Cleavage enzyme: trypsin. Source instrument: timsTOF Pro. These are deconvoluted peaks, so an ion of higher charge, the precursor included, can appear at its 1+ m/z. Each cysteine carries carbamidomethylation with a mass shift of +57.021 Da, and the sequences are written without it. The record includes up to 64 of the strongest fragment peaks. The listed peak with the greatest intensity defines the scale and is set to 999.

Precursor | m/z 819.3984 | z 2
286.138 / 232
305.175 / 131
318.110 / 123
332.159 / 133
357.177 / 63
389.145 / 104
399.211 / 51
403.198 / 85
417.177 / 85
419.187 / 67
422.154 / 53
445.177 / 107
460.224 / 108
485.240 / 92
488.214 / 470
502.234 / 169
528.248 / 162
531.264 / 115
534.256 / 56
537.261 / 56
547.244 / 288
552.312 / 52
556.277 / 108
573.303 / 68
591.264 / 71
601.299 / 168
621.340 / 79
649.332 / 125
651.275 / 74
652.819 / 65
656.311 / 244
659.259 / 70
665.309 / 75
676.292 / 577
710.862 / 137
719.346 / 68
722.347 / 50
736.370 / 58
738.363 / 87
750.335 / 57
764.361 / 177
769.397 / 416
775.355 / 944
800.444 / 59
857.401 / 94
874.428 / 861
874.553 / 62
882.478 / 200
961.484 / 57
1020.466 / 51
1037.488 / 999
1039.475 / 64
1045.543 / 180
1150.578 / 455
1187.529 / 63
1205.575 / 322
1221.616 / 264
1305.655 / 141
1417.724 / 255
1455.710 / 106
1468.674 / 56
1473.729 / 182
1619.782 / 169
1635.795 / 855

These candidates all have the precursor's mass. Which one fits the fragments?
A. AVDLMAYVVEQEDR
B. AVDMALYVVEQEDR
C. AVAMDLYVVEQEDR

Candidate B. How many b and y ions match? 9 for A, 13 for B and 10 for C.

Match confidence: secure, 99%
Annotated peaks: 419.187 [y3] | 547.244 [y4] | 676.292 [y5] | 775.355 [y6] | 874.428 [y7] | 1037.488 [y8] | 1150.578 [y9] | 1221.616 [y10] | 286.138 [b3] | 417.177 [b4] | 488.214 [b5] | 601.299 [b6] | 764.361 [b7] | 659.259 [y5-NH3] | 857.401 [y7-NH3] | 1020.466 [y8-NH3] | 460.224 [a5] | 573.303 [a6] | 736.370 [a7] | 318.110 [int(DMA)] | 357.177 [int(VEQ)]